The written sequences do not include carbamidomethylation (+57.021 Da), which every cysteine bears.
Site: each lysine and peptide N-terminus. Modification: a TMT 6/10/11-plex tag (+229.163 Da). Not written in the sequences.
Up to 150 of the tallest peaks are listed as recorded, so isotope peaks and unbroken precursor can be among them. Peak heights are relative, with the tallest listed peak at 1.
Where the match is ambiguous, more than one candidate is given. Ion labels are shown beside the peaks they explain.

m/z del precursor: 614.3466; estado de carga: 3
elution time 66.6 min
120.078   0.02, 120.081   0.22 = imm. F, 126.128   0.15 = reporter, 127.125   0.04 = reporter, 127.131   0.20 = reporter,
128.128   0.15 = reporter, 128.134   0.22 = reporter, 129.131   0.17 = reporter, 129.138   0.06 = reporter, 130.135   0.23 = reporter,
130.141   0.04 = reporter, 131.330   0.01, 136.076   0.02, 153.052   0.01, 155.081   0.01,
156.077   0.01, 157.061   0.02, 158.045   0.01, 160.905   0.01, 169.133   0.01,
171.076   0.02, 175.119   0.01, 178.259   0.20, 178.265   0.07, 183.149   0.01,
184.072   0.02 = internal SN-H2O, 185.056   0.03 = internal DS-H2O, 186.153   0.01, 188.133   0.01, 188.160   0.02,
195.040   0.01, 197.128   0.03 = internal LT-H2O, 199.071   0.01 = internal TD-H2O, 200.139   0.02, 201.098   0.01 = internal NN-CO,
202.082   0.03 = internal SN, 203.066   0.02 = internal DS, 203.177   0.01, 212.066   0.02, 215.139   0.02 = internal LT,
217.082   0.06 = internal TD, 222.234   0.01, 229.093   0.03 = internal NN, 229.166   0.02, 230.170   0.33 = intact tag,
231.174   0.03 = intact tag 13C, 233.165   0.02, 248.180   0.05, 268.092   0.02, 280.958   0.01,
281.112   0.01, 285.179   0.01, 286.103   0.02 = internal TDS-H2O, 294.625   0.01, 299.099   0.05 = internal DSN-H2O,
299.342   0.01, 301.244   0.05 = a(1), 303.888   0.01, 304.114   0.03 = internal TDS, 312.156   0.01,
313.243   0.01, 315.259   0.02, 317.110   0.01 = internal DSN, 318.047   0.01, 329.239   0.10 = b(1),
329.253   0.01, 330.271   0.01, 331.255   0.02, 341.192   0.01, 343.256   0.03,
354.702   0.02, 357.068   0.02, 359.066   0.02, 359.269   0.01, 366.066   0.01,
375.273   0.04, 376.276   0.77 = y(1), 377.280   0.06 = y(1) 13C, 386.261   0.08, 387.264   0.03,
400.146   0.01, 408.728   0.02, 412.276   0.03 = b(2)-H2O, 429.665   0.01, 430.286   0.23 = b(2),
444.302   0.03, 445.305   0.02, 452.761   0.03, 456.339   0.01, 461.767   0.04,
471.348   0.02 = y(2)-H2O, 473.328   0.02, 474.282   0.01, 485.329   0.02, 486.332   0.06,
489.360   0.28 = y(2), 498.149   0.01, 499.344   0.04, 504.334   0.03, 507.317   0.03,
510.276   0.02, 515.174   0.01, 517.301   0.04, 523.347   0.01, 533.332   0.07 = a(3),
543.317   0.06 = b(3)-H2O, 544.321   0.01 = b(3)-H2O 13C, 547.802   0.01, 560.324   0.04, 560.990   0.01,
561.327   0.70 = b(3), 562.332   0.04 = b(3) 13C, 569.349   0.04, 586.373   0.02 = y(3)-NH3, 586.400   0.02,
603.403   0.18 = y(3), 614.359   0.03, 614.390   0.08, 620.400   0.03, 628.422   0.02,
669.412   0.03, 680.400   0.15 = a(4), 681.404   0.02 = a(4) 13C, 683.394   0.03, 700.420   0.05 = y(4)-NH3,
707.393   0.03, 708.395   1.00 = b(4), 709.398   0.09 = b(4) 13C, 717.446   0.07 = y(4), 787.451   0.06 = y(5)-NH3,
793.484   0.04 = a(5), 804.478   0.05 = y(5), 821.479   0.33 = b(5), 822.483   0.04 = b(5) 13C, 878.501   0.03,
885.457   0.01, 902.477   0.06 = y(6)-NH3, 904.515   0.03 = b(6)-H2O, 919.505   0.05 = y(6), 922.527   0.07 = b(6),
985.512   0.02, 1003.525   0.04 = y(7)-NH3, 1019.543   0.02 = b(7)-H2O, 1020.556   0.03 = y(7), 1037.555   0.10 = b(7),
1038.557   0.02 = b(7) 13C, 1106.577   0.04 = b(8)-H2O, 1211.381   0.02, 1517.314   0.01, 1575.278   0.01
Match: VTMFLTDSNNIK
ID confidence: 0.99
Modifications: only the fixed ones
Calculated monoisotopic mass: 1840.0170 Da
Error: +0.5 ppm
Matched intensity: 78%
Cleavages seen: 11 of 11
Order not fixed by the main ion series: none

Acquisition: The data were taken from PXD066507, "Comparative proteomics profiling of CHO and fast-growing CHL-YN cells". The sample material stems from Cricetulus griseus. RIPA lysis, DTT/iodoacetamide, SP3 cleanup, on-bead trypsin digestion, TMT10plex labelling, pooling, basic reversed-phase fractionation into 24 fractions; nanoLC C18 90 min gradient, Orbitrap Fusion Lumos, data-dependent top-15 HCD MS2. Conditions of this sample: tmt channels: CHO-K1-IgG cells, CHL-YN-IgG cells, lung tissue (triplicates); fraction: 23. Protein digestion was performed with trypsin. Mass spectrometer: Orbitrap Fusion Lumos. Fragmentation method: HCD.